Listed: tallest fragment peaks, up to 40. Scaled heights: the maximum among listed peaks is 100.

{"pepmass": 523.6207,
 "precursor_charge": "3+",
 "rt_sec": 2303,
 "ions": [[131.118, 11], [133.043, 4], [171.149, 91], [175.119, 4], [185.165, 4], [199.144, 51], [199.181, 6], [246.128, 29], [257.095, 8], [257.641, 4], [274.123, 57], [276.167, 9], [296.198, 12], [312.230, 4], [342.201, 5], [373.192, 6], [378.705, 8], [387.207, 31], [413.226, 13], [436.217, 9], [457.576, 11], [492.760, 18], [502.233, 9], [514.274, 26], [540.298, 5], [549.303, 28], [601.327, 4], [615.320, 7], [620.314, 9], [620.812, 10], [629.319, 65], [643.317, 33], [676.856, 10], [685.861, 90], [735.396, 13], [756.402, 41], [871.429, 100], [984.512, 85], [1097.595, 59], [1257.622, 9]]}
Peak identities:
175.12 y1+ +R
276.17 y2+ +T
413.23 y3+ +H
514.27 y4+ +T
257.64 y4++
643.32 y5+ +E
756.40 y6+ +L
378.71 y6++
871.43 y7+ +D
436.22 y7++
984.51 y8+ +L
492.76 y8++
1097.60 y9+ +L
549.30 y9++
1257.62 y10+ +C[Carbamidomethyl]
629.32 y10++
685.86 y11++ +L
457.58 y11+++
735.40 y12++ +V
199.14 b2+ +VV
312.23 b3+ +L
540.30 y9-H2O++
620.31 y10-H2O++
676.86 y11-H2O++
171.15 a2+
246.13 internal LC[Carbamidomethyl]-CO
274.12 internal LC[Carbamidomethyl]
342.20 internal LLD
373.19 internal VLC[Carbamidomethyl]
387.21 internal LC[Carbamidomethyl]L
502.23 internal C[Carbamidomethyl]LLD
133.04 imm(C(cam))
620.81 y10-H2O++ isotope
Proposed peptide: VVLC[Carbamidomethyl]LLDLETHTR
ID confidence: 99%
Alternative assignments: none
Calculated mass: 1567.8392 Da; Matched intensity: 95%; Species: Ferrimicrobium acidiphilum; Neutral mass: 1567.840 Da; Stretches of unproven order: none

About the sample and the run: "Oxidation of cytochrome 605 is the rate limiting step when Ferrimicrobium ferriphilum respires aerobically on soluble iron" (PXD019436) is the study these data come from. Sampled organism(s): Ferrimicrobium acidiphilum DSM 19497. Digested with trypsin. Measured on Orbitrap Fusion (HCD).